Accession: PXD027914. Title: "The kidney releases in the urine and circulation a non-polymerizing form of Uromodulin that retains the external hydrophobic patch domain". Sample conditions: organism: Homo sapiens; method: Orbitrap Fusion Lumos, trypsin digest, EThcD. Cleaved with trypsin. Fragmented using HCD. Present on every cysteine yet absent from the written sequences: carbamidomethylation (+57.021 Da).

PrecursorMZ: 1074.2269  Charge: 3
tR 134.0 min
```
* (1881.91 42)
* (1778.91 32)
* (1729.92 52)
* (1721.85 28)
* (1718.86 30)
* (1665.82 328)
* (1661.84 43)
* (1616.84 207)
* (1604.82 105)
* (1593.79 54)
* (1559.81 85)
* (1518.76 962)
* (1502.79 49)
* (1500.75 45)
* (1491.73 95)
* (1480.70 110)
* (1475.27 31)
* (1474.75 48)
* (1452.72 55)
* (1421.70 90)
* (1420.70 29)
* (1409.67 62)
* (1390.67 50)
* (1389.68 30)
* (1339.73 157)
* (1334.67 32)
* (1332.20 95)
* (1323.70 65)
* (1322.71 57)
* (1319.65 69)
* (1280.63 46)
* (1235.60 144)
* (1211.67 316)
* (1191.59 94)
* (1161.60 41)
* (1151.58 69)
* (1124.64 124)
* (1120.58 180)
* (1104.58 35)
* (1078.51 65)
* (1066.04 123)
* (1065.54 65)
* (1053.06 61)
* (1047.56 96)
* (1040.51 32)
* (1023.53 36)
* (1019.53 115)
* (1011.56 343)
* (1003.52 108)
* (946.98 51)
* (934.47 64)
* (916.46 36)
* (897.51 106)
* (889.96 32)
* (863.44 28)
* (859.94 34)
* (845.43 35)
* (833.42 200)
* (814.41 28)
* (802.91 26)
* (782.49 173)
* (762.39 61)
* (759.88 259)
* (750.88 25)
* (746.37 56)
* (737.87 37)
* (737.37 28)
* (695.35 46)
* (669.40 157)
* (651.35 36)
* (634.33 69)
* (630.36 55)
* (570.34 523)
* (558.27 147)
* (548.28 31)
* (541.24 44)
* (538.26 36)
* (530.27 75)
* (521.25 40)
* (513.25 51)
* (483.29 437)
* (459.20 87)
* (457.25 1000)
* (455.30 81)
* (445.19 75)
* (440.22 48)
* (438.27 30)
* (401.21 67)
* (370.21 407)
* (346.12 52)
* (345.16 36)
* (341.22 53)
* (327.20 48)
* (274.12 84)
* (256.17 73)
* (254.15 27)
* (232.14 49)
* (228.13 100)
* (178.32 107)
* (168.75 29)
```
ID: LCANVPSQHAIQTALGGYQSINDLVLPQGR (99%)
Modifications: only the fixed ones
Elemental formula: C139H226N42O44S
Monoisotopic mass: 3219.6459 Da
Mass error: +4.0 ppm
Explained intensity: 48%
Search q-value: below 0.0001
Neutral mass: 3219.659 Da
Order not shown by the fragments: L1-C2, P6-A10, P27-Q28, G29-R30
What each peak is: y4 (457.25) | y5 (570.34) | y9 (1011.56) | y11 (1211.67) | y15 (1616.84) | y7 (782.49) | y6 (669.40) | y12 (1339.73) | b5 (558.27) | y10 (1124.64) | y8 (897.51) | b15 (1604.82) | internal-IN (228.13) | b14 (1491.73) | y25^2 (1332.20) | b11 (1191.59) | b4 (459.20) | y14 (1559.81) | b2 (274.12) | internal-CANV (445.19) | a5 (530.27) | b12 (1319.65) | internal-PSQHAI (634.33) | b10 (1078.51) | y12-17 (1322.71) | b14^2 (746.37) | y16 (1729.92) | internal-CAN (346.12) | y2 (232.14) | y13 (1502.79) | y4-17 (440.22) | b5-17 (541.24) | b16 (1661.84) | b18 (1881.91) | internal-PSQHA (521.25) | b14-18^2+i (737.87) | b3 (345.16) | b17^2 (859.94) | b20-17^2 (1040.51) | b17 (1718.86) | internal-VLPQ (438.27) | b13 (1420.70) | b14-18^2 (737.37) | b15^2 (802.91)